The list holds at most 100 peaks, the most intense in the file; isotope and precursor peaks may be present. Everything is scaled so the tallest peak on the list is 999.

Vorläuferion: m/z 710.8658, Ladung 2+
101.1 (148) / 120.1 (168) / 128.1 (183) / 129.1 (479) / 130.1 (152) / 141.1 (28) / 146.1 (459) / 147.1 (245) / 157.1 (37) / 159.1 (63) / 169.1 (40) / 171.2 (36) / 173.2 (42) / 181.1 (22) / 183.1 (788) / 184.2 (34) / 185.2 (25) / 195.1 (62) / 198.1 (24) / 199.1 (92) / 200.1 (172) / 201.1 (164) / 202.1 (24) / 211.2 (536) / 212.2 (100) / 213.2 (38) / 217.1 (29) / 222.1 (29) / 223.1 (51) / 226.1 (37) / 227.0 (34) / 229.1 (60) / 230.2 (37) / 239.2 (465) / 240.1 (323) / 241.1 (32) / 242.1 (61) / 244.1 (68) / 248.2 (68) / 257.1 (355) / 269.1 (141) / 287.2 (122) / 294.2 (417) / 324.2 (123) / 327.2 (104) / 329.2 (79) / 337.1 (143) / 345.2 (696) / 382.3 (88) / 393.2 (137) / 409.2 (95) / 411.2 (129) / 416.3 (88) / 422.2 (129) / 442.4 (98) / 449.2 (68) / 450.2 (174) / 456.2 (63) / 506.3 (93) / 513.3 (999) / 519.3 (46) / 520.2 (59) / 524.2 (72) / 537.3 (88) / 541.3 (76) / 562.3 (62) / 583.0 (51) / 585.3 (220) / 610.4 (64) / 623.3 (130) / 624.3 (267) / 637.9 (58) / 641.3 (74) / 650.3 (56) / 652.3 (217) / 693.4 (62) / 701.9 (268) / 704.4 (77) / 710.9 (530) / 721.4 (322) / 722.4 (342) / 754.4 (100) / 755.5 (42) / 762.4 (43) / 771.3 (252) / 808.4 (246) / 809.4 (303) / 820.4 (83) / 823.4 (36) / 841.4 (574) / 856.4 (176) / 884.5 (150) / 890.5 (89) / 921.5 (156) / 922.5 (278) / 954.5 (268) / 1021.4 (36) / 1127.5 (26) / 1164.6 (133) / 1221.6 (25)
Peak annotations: 294.2 is y(2) | 409.2 is y(3) | 537.3 is y(4) | 650.3 is y(5) | 456.2 is b(4) | 585.3 is b(5) | 771.3 is b(6) | 884.5 is b(7) | 1127.5 is b(9) | 519.3 is y(4)-H2O | 520.2 is y(4)-NH3 | 337.1 is b(3)-H2O | 754.4 is b(6)-NH3 | 129.1 is a(1) | 327.2 is a(3) | 701.9 is parent-H2O++ | 120.1 is Imm-F | 159.1 is Imm-W | 755.5 is b(6)-NH3 isotope
Candidate: RTPTEWIQDFK
Confidence in the match: confident
Modified residues: none
Calculated monoisotopic mass: 1419.7147 Da
Precursor error: +1.7 ppm
Matched intensity: 18%
Residues the ladder does not order: R1-T4, F10-K11

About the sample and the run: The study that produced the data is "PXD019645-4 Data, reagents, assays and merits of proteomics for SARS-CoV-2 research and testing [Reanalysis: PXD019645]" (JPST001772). Digestion protease: trypsin. Analysis was carried out on Orbitrap Fusion Lumos. Fragment tolerance: 0.5 m/z.